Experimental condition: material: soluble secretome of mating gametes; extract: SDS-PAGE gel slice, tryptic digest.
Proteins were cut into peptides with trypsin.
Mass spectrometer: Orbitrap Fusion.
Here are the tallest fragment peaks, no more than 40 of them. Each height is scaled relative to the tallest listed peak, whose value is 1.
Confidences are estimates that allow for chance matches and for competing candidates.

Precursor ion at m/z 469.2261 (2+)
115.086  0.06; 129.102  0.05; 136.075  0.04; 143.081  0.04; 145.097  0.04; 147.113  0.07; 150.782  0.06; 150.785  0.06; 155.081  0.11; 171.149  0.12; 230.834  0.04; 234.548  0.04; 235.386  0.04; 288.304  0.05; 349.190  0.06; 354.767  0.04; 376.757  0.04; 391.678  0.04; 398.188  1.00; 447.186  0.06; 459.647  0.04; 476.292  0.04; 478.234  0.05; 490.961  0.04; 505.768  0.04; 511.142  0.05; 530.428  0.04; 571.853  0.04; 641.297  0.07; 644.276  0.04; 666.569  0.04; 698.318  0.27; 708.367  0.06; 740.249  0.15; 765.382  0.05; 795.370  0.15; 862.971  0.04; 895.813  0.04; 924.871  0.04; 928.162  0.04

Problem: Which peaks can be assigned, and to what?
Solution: 147.113 (y1 +K), 349.190 (y3 +MA), 478.234 (y4 +E), 641.297 (y5 +Y), 698.318 (y6 +G), 795.370 (y7 +P), 398.188 (y7^2+), 143.081 (b2 +AA), 129.102 (y1-18), 115.086 (a2), 155.081 (internal-PG), 447.186 (internal-PGYE), 136.075 (immonium Y)

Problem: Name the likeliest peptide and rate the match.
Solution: AAPGYEMAK
Certainty: 0.99